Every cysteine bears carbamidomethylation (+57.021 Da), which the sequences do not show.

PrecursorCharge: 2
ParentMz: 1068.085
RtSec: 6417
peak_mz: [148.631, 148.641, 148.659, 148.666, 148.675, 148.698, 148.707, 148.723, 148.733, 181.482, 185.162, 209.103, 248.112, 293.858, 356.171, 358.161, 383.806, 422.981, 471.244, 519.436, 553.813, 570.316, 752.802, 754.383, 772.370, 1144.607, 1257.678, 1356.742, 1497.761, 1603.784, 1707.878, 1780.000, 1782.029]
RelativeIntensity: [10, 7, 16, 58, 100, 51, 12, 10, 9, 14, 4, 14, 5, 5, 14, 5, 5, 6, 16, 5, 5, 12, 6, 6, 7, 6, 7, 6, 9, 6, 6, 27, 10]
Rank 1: AHFPINVVIQENGSLVEIR, probability 0.90
Mods: none | Calculated monoisotopic mass: 2134.1535 Da | Bonds covered: 4 of 18 | Protein: Large ribosomal subunit protein uL6 (RPL9, P32969) | Species: Homo sapiens | Observed mass: 2134.155 Da | Cleavage: one end was not made by the enzyme | Order not fixed by the main ion series: A1-H2, P4-V7, I9-R19
Annotation:
1257.68	y11
1356.74	y12
1780.00	y16
209.10	b2
356.17	b3

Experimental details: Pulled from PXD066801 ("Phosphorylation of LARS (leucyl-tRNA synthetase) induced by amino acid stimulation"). The sample was prepared from Homo sapiens. Protease used: trypsin. Analysis was carried out on Orbitrap Eclipse.